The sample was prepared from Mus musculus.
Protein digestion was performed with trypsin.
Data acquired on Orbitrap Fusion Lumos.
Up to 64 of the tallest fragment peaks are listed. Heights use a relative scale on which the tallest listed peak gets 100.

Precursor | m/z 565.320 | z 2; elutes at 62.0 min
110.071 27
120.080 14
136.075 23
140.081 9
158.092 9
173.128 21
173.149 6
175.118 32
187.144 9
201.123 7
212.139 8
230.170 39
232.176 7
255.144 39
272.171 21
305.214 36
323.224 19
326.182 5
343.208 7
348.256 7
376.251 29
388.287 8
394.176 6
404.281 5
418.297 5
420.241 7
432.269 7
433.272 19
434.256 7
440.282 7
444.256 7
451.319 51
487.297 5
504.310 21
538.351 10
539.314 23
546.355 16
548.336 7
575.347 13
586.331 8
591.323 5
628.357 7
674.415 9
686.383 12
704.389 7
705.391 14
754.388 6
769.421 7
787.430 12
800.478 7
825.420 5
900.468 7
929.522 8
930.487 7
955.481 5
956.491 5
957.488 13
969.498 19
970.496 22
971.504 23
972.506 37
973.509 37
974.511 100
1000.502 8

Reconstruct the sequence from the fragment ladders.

The neutral mass is 1128.625 Da for the 2+ precursor at m/z 565.320.

Beginning at water plus a proton (19.018), read the y ions from the C-terminus:
y1 175.118: +156.100 = R
y2 272.171: +97.053 = P
y3 343.208: +71.037 = A
y4 444.256: +101.048 = T
y5 591.323: +147.067 = F
y6 754.388: +163.065 = Y
Spacing between the final y ion and MH+: 375.24 = A with the terminal +304.21

b-ion ladder, read starting at the N-terminus, from a single proton (1.007):
b1 376.251: +375.244 = A with the terminal +304.21
b2 539.314: +163.063 = Y
b3 686.383: +147.069 = F
b4 787.430: +101.047 = T
From the last b ion up to MH+ less water: 324.19 = a stretch of undetermined residues

The peptide comes out as (+304.21)-AYFTAPR, calculated mass 1128.625 Da.

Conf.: 0.99
Labelled peaks:
m/z 120.08: imm. F
m/z 136.08: imm. Y
m/z 158.09: y1-NH3
m/z 175.12: y1
m/z 255.14: y2-NH3
m/z 272.17: y2
m/z 305.21: whole tag
m/z 326.18: y3-NH3
m/z 343.21: y3
m/z 348.26: a1
m/z 376.25: b1
m/z 444.26: y4
m/z 539.31: b2
m/z 591.32: y5
m/z 686.38: b3
m/z 754.39: y6
m/z 769.42: b4-H2O
m/z 787.43: b4